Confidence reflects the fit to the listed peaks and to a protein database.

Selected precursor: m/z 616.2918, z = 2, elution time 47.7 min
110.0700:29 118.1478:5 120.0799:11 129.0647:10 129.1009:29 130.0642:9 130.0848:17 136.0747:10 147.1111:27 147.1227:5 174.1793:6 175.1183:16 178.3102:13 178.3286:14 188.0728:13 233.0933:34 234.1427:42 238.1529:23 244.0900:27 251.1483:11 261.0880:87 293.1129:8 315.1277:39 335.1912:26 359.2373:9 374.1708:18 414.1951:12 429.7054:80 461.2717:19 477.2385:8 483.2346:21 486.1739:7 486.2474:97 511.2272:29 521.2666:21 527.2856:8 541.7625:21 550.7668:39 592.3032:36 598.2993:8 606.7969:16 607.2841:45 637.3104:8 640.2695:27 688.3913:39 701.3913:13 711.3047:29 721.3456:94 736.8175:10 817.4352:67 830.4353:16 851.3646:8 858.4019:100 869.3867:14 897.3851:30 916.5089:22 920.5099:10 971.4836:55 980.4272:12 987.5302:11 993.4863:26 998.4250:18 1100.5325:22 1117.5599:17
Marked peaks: y1 +K 147.1111, y2 +S 234.1427, y3 +T 335.1912, y4 +W 521.2666, y5 +A 592.3032, y6 +E 721.3456, y7 +H 858.4019, y7^2+ 429.7054, y8 +L 971.4836, y8^2+ 486.2474, y9 +E 1100.5325, y9^2+ 550.7668, b2 +ME 261.0880, b3 +L 374.1708, b4 +H 511.2272, b5 +E 640.2695, b6 +A 711.3047, b7 +W 897.3851, b8 +T 998.4250, y1-H2O 129.1009, y1-NH3 130.0848, y8-H2O^2+ 477.2385, y9-H2O^2+ 541.7625, b8-H2O 980.4272, a2 233.0933, a4 483.2346, a7 869.3867, precursor-H2O^2+ 607.2841, int LH 251.1483, immonium H 110.0700
Proposed sequence: MELHEAWTSK
Confidence: confident
Other contenders: none
Precursor mass error: -1.0 ppm | Share of listed intensity explained: 68% | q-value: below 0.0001 | Observed mass: 1230.569 Da | Peptide ends: one end was not made by the enzyme

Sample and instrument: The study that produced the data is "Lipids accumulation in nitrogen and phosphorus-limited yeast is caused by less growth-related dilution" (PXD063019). Organisms in this study: Yarrowia lipolytica and Rhodotorula toruloides. Proteins were proteolysed with trypsin. Fragmentation type: HCD.